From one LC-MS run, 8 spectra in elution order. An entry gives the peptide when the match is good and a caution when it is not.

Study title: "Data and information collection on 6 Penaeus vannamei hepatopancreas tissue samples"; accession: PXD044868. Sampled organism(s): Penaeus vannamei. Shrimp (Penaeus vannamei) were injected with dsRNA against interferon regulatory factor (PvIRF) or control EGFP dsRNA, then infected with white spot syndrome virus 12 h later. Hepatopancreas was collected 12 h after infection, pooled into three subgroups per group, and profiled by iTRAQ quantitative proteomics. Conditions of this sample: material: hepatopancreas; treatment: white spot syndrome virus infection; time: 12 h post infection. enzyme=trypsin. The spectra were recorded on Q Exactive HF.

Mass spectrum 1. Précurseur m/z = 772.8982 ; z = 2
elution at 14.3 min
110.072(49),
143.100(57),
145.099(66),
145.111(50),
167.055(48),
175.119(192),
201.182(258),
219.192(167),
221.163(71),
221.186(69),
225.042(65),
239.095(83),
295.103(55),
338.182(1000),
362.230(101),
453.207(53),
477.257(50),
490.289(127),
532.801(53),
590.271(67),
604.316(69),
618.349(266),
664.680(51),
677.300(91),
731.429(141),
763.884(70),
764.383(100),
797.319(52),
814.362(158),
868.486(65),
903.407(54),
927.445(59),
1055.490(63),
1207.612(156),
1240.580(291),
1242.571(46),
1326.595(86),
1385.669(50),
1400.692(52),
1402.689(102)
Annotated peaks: 175.119 y1 | 338.182 y2 | 453.207 y3 | 590.271 y4 | 677.300 y5 | 814.362 y6 | 927.445 y7 | 1055.490 y8 | 362.230 b1 | 490.289 b2 | 618.349 b3 | 731.429 b4 | 868.486 b5 | 1207.612 b8 | 604.316 b8++ | 797.319 y6-NH3 | 763.884 parent-H2O++ | 764.383 parent-NH3++ | 110.072 immonium H
Potential peptides: {"(itraq8)-GQQIHSHDYR": "secure"}
Modifications: an iTRAQ 8-plex tag on the N-terminus
Matched intensity: 61%
Bonds covered: 9 of 9
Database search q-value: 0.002
Observed mass: 1543.782 Da

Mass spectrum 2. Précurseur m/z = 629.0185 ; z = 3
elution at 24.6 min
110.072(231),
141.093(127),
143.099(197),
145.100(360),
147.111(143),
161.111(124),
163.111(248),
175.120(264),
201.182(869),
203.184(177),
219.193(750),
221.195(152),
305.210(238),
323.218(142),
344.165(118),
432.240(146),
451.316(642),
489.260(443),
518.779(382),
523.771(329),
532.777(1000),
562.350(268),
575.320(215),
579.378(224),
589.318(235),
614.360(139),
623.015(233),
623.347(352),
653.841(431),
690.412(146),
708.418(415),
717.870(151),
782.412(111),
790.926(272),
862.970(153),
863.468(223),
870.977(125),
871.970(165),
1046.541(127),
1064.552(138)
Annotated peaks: 451.316 y1 | 579.378 y2 | 708.418 y3 | 863.468 b4 | 432.240 b4++ | 489.260 b5++ | 1064.552 b6 | 532.777 b6++ | 589.318 b7++ | 653.841 b8++ | 717.870 b9++ | 562.350 y2-NH3 | 690.412 y3-H2O | 1046.541 b6-H2O | 523.771 b6-H2O++ | 623.015 parent-H2O+++ | 623.347 parent-NH3+++
Potential peptides: {"(itraq8)-RLC(cam)ENSIEQK(itraq8)": "secure"}
Modifications: an iTRAQ 8-plex tag on the N-terminus, carbamidomethylation on C3 and an iTRAQ 8-plex tag on K10
Matched intensity: 49%
Bonds covered: 6 of 9
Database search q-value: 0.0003
Observed mass: 1884.034 Da

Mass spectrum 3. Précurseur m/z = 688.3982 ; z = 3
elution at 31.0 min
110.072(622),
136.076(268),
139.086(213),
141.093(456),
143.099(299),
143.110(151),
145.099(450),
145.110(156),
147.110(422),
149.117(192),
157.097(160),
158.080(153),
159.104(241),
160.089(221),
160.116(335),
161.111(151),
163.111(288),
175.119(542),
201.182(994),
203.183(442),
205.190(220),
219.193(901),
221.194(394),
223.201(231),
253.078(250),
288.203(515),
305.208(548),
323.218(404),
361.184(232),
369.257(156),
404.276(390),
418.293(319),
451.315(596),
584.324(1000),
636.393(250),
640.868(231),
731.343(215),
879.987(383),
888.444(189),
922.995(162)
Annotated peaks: 451.315 y1 | 636.393 y3 | 369.257 b1++ | 584.324 b5++ | 640.868 b6++ | 305.208 tag ion
Potential peptides: {"(itraq8)-K(itraq8)EEGDIFGQK(itraq8)": "secure"}
Modifications: an iTRAQ 8-plex tag on the N-terminus, an iTRAQ 8-plex tag on K1 and an iTRAQ 8-plex tag on K10
Matched intensity: 19%
Bonds covered: 5 of 9
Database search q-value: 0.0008
Observed mass: 2062.173 Da

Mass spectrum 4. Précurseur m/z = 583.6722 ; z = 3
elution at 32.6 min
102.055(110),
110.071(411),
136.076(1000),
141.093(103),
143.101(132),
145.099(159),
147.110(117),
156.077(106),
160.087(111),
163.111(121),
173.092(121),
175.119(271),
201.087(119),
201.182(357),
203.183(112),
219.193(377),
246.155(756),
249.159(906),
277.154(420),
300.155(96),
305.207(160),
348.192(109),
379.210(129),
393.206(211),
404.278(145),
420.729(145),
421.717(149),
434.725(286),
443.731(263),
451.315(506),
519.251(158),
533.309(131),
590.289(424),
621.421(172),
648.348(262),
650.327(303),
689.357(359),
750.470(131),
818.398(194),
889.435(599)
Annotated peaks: 451.315 y1 | 621.421 y3 | 750.470 y4 | 404.278 b1 | 648.348 b3 | 393.206 b4++ | 443.731 b5++ | 434.725 b5-H2O++ | 300.155 int. LEG | 102.055 immonium E | 110.071 immonium H
Potential peptides: {"(itraq8)-VEDHTLEGLK(itraq8)": "secure"}
Modifications: an iTRAQ 8-plex tag on the N-terminus and an iTRAQ 8-plex tag on K10
Matched intensity: 24%
Bonds covered: 7 of 9
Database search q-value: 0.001
Observed mass: 1747.995 Da

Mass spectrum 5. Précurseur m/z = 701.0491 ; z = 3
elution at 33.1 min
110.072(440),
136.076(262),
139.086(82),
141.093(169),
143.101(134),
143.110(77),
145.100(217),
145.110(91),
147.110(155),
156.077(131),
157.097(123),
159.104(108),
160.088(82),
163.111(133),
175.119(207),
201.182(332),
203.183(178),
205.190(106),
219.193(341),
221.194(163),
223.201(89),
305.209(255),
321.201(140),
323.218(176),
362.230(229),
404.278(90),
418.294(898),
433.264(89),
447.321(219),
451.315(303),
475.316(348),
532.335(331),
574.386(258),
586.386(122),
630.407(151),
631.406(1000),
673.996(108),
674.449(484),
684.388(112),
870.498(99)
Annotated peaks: 451.315 y1 | 433.264 b2 | 532.335 b3 | 870.498 b7-H2O | 136.076 immonium Y
Potential peptides: {"(itraq8)-AGVPTASLYNENEK(itraq8)": "uncertain"}
Observed mass: 2100.125 Da

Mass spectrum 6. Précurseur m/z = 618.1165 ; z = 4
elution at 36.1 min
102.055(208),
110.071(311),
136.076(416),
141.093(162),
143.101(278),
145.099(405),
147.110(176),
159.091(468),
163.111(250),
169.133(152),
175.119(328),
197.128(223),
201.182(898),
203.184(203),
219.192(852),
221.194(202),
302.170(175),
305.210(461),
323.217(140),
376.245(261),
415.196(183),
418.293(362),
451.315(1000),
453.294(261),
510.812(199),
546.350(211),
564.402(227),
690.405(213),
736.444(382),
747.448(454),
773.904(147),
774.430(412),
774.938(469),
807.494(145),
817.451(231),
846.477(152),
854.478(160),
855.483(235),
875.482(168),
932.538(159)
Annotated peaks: 451.315 y1 | 564.402 y2 | 736.444 y4 | 807.494 y5 | 418.293 b1 | 546.350 b2 | 875.482 b5 | 102.055 immonium E | 305.210 tag ion
Potential peptides: {"(itraq8)-LQAEELK(itraq8)NQAGDLK(itraq8)": "secure"}
Modifications: an iTRAQ 8-plex tag on the N-terminus, an iTRAQ 8-plex tag on K7 and an iTRAQ 8-plex tag on K14
Matched intensity: 26%
Bonds covered: 7 of 13
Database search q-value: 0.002
Observed mass: 2468.437 Da

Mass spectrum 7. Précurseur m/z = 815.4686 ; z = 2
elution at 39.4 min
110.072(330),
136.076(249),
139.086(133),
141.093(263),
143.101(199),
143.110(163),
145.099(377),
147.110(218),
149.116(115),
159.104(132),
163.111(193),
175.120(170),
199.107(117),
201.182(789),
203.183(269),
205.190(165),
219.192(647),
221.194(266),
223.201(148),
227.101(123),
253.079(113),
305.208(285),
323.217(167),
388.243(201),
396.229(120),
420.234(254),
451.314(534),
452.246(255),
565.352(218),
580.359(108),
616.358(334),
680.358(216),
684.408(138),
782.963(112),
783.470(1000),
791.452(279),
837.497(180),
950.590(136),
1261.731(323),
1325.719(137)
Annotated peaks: 451.314 y1 | 580.359 y2 | 837.497 y5 | 950.590 y6 | 452.246 b1 | 680.358 b3 | 616.358 b3-CH4SO | 783.470 parent-CH4SO++
Potential peptides: {"(itraq8)-M(ox)LDIGSLEK(itraq8)": "probable"}
Modifications: an iTRAQ 8-plex tag on the N-terminus, oxidation on M1 and an iTRAQ 8-plex tag on K9
Matched intensity: 27%
Bonds covered: 5 of 8
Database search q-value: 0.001
Observed mass: 1628.923 Da

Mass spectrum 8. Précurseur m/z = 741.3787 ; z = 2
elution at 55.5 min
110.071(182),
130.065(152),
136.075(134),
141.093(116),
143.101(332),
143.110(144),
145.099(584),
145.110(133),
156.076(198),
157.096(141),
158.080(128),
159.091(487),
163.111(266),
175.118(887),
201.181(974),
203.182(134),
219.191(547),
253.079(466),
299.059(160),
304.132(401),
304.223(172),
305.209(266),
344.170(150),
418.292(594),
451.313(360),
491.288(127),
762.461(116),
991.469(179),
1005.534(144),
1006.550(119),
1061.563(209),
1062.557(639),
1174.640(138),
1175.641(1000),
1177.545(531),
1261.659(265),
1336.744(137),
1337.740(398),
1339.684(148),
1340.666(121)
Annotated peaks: 175.118 y1 | 991.469 y8 | 491.288 b1 | 159.091 immonium W
Potential peptides: {"(itraq8)-WEEVMAWAR": "probable"}
Modifications: an iTRAQ 8-plex tag on the N-terminus
Matched intensity: 14%
Bonds covered: 2 of 8
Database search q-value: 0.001
Observed mass: 1480.743 Da